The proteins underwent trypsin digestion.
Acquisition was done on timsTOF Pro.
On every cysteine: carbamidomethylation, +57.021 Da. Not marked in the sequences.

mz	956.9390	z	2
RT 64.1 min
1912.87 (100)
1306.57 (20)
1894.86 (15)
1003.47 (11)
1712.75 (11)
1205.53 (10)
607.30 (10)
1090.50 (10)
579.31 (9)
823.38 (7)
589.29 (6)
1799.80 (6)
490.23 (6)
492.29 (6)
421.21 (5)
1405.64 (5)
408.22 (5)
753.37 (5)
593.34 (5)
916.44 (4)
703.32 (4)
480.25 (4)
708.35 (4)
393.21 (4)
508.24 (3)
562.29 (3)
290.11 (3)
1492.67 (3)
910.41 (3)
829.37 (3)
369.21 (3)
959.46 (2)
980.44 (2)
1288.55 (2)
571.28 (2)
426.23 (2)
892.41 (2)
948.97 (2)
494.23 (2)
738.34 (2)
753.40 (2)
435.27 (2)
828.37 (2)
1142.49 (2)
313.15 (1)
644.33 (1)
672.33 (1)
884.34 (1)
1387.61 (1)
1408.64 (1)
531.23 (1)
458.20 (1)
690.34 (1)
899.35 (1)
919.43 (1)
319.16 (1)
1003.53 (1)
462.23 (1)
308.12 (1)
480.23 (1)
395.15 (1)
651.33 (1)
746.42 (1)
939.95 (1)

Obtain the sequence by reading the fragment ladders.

The 2+ precursor at m/z 956.9390 corresponds to a neutral mass of 1911.863 Da.

y ions, from the C-terminus, starting at water plus a proton (19.018):
y? 435.27: +416.25 = an open gap
y? 492.29: +57.02 = G
y? 593.34: +101.05 = T
y? 753.37: +160.03 = C(+57.02)
y? 916.44: +163.07 = Y
y? 1003.47: +87.03 = S
y? 1090.50: +87.03 = S
y? 1205.53: +115.03 = D
y? 1306.57: +101.04 = T
y? 1405.64: +99.07 = V
y? 1492.67: +87.03 = S
y? 1712.75: +220.08 = a gap that could be G + Y
y? 1799.80: +87.05 = S
Gap between the last y ion and the whole peptide (MH+): 113.07 = L/I

Reading from the N-terminal end, the b series starts at a proton (1.007):
b? 421.21: +420.20 = an open gap
b? 508.24: +87.03 = S
b? 607.30: +99.06 = V
b? 708.35: +101.05 = T
b? 823.38: +115.03 = D
b? 910.41: +87.03 = S

What the steps support is LS[220.08]SVTDSSYCTG[416.25]; they leave the rest open. L stands for leucine or isoleucine, which have the same mass.

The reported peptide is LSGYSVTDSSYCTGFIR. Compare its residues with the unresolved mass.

GY weighs 220.085, for the gap of 220.08.
FIR weighs 416.254, for the gap of 416.25.
Peptide mass: 1911.867 Da (calculated).

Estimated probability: 0.99
Assignments:
a4: 393.21
b4: 421.21
y3: 435.27
a5: 480.25
b5-H2O: 490.23
y4: 492.29
b5: 508.24
a6: 579.31
b6-H2O: 589.29
y5: 593.34
b6: 607.30
b7-H2O: 690.34
y12^2: 703.32
b7: 708.35
y13-NH3^2: 738.34
y6: 753.37
b8: 823.38
y14^2: 828.37
b9-H2O: 892.41
b9: 910.41
y7: 916.44
y8: 1003.47
y9: 1090.50
b11-H2O: 1142.49
y10: 1205.53
y11-H2O: 1288.55
y11: 1306.57
y12-H2O: 1387.61
y12: 1405.64
y13: 1492.67
y15: 1712.75
y16: 1799.80
precursor: 1912.87